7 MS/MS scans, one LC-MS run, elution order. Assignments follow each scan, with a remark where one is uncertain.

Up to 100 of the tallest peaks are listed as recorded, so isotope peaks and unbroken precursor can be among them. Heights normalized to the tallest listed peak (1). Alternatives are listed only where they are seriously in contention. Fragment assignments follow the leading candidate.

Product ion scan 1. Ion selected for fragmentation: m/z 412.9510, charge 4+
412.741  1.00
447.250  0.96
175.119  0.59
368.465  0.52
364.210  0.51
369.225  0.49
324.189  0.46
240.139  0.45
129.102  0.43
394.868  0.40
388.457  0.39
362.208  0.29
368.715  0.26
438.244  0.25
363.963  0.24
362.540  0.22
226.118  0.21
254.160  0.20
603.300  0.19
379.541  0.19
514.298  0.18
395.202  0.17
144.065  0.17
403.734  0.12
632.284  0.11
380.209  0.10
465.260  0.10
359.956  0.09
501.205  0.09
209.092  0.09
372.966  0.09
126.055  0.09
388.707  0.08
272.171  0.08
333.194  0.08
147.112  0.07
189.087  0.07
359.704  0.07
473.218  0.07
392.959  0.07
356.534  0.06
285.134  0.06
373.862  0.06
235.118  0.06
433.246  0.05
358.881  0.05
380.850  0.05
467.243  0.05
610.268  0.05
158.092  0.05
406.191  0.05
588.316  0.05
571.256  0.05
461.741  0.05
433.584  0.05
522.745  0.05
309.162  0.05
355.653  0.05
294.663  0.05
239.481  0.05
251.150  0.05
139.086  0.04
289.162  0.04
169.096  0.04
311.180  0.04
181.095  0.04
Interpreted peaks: y1 +R (175.119), y2 +P (272.171), y3 +P (369.225), b2 +RP (254.160), y1-NH3 (158.092), y7-H3PO4(2+) (403.734), y9-H3PO4(2+) (522.745), b6-H3PO4(2+) (324.189), b10-NH3(2+) (632.284), precursor-H3PO4(4+) (388.457), precursor-H3PO4(4+) 13C (388.707)
Proposed peptide: RPPRAS(+79.97)PTRT(+79.97)PPR (confidence 85%); or RPPRAS(+79.97)PT(+79.97)RTPPR (confidence 15%)
PTMs: phosphorylation on S6 and phosphorylation on T10
Molecular formula: C63H111N25O23P2
Error: -0.7 ppm

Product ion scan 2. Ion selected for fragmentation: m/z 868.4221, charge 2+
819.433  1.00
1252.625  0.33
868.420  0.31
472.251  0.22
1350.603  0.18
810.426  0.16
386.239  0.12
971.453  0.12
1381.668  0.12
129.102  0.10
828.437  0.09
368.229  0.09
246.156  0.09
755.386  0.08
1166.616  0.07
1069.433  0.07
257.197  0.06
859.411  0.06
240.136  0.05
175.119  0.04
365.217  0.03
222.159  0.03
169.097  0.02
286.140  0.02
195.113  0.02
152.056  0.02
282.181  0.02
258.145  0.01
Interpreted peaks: y1 +R (175.119), y2 +A (246.156), y4 +PE (472.251), y9 (1069.433), y12 +PAI (1350.603), b2 +KK (257.197), b3 +E (386.239), y9-H3PO4 (971.453), y12-H3PO4 (1252.625), y13-H3PO4 (1381.668), y14-H3PO4(2+) (755.386), b3-H2O (368.229), b11-H3PO4 (1166.616), precursor-H3PO4(2+) (819.433), precursor-H2O(2+) (859.411), precursor(2+) (868.420), internal PA (169.097), internal KE-H2O (240.136), internal KE (258.145), internal PAI (282.181)
Proposed peptide: KKEPAITSQNS(+79.97)PEAR (confidence 85%); or KKEPAITS(+79.97)QNSPEAR (confidence 10%)
PTMs: phosphorylation on S11
Molecular formula: C69H119N22O28P
Error: -0.3 ppm

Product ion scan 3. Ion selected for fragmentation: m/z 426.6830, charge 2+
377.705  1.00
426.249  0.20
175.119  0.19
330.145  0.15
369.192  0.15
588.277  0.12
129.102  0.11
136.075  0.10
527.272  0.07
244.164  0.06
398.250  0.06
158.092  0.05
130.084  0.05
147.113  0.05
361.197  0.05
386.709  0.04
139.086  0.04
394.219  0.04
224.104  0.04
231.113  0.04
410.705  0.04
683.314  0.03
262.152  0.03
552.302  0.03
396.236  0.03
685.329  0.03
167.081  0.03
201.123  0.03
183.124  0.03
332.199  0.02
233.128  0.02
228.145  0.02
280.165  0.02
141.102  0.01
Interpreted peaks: -
Proposed peptide: no peptide assigned

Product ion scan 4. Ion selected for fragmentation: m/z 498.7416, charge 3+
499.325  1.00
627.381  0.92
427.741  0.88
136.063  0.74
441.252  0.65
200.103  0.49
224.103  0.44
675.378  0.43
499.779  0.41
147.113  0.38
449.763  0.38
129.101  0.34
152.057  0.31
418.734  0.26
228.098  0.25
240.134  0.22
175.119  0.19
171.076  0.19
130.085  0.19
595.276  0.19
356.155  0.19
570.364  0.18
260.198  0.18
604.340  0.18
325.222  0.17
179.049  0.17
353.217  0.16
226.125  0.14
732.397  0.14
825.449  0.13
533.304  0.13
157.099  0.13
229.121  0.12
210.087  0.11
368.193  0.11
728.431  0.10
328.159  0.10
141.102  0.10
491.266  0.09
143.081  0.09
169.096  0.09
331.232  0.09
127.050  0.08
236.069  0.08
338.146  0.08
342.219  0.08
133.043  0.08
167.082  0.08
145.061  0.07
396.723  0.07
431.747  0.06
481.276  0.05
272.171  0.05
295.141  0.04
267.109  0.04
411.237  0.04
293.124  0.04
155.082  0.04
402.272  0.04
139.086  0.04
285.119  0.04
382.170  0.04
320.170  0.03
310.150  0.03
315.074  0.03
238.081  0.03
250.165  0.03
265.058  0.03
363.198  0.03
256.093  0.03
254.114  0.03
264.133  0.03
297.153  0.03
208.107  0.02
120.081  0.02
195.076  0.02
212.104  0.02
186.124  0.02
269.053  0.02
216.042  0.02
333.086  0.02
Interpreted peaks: -
Proposed peptide: no peptide assigned

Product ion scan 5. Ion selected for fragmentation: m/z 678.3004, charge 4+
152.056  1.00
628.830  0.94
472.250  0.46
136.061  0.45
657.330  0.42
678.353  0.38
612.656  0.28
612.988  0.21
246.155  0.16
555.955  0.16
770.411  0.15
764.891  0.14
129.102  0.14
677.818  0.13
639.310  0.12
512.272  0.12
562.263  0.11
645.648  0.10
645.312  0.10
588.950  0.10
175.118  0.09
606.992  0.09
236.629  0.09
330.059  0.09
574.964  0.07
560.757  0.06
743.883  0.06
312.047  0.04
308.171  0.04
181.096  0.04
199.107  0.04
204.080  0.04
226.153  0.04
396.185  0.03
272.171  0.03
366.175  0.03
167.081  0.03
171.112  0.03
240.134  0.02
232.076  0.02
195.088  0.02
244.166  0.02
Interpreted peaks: y1 +R (175.118), y2 +A (246.155), y4 +PE (472.250), y4(2+) (236.629), y6 +GQ (657.330), y7 +L (770.411), b2 +(-17.03)-QK (240.134), b4-H3PO4 (396.185)
Proposed peptide: (-17.03)-QKSS(+79.97)PVNNHHS(+79.97)PGQTPTLGQPEAR (confidence 25%); or (-17.03)-QKSS(+79.97)PVNNHHSPGQT(+79.97)PTLGQPEAR (confidence 25%); or (-17.03)-QKSSPVNNHHS(+79.97)PGQT(+79.97)PTLGQPEAR (confidence 15%); or (-17.03)-QKS(+79.97)SPVNNHHS(+79.97)PGQTPTLGQPEAR (confidence 10%)

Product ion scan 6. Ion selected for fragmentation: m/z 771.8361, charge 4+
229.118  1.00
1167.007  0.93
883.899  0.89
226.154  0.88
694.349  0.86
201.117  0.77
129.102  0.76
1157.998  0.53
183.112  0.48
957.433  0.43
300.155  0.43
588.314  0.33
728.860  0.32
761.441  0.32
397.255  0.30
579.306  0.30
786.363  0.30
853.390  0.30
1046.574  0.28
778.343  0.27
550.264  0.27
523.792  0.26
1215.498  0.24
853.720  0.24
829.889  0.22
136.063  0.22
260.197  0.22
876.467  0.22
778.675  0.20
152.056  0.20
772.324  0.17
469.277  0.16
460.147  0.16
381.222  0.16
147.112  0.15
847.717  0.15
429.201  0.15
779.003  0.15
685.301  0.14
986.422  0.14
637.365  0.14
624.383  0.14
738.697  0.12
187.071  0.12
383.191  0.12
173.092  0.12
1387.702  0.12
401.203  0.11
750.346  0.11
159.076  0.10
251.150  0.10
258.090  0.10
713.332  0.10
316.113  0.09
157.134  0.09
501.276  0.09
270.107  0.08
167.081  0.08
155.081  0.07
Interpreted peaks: y1 +K (147.112), y2 +I (260.197), y3 +H (397.255), y5 +NI (624.383), y6 +H (761.441), y6(2+) (381.222), y7 +D (876.467), y9 +GL (1046.574), y9(2+) (523.792), y10(2+) +E (588.314), y12 +PD (1387.702), y12(2+) (694.349), y17(2+) (986.422), b2 +LD (229.118), b3 +A (300.155), b4 +E (429.201), y1-H2O (129.102), y10-H2O(2+) (579.306), y13-H3PO4(2+) (728.860), y15-H3PO4(2+) (829.889), y21-H3PO4(2+) (1167.007), a4 (401.203), internal DA-CO (159.076), internal DA (187.071), internal PK (226.154), internal IH (251.150), internal PC(+57.02) (258.090), internal DAE (316.113), internal PC(+57.02)SD (460.147), internal PKPC(+57.02)SD (685.301)
Proposed peptide: LDAEPKPC(+57.02)SDTNSDS(+79.97)PDEGLDHNIHIK (confidence 98%)
PTMs: carbamidomethylation on C8 and phosphorylation on S15
Molecular formula: C124H195N36O52PS
Error: -0.9 ppm

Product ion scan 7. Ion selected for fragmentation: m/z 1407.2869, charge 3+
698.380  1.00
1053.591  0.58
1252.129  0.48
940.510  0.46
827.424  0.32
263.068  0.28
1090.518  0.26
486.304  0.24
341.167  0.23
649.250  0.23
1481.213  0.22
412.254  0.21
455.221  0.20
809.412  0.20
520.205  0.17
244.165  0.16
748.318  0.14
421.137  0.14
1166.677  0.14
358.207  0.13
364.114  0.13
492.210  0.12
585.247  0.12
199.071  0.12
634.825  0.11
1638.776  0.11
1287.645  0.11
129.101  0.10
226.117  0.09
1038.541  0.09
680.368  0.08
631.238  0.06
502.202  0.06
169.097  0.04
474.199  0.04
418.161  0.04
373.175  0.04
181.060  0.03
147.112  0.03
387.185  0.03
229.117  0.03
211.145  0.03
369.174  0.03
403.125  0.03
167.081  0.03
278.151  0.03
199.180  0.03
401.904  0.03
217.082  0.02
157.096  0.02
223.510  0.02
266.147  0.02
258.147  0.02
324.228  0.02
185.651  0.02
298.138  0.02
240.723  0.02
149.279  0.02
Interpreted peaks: y1 +K (147.112), y2 +P (244.165), y3 +N (358.207), y4 +K (486.304), y6 +PD (698.380), y7 +E (827.424), y8 +L (940.510), y9 +I (1053.591), y10 +I (1166.677), b2 +M(+15.99)D (263.068), b3 +T (364.114), b4 +G (421.137), b5 +V (520.205), b6 +E (649.250), b7 +V (748.318), y1-H2O (129.101), y6-H2O (680.368), y7-H2O (809.412), b2-CH4SO (199.071), b4-H2O (403.125), b5-H2O (502.202), b6-CH4SO (585.247), b6-H2O (631.238), a5 (492.210), internal GV (157.096), internal AP (169.097), internal PI (211.145), internal DT (217.082), internal VE (229.117), internal PII (324.228), internal TGVE (387.185), internal PDKN (455.221)
Proposed peptide: M(+15.99)DTGVEVSDIGS(+79.97)QDAPIILSDS(+79.97)EEEEMIILEPDKNPK (confidence 20%); or M(+15.99)DTGVEVSDIGS(+79.97)QDAPIILS(+79.97)DSEEEEMIILEPDKNPK (confidence 20%); or M(+15.99)DTGVEVS(+79.97)DIGSQDAPIILSDS(+79.97)EEEEMIILEPDKNPK (confidence 15%); or M(+15.99)DTGVEVS(+79.97)DIGSQDAPIILS(+79.97)DSEEEEMIILEPDKNPK (confidence 15%)

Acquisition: In terms of species, the sample is from Homo sapiens. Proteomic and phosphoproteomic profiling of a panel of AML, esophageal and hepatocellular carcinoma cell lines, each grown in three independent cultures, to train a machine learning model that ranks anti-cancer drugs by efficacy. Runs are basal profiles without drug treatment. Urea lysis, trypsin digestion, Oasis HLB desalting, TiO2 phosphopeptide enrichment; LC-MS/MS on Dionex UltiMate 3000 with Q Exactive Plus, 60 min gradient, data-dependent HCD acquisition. Sample details: material: cancer cell line. Digestion protease: trypsin. MS used: Q Exactive Plus.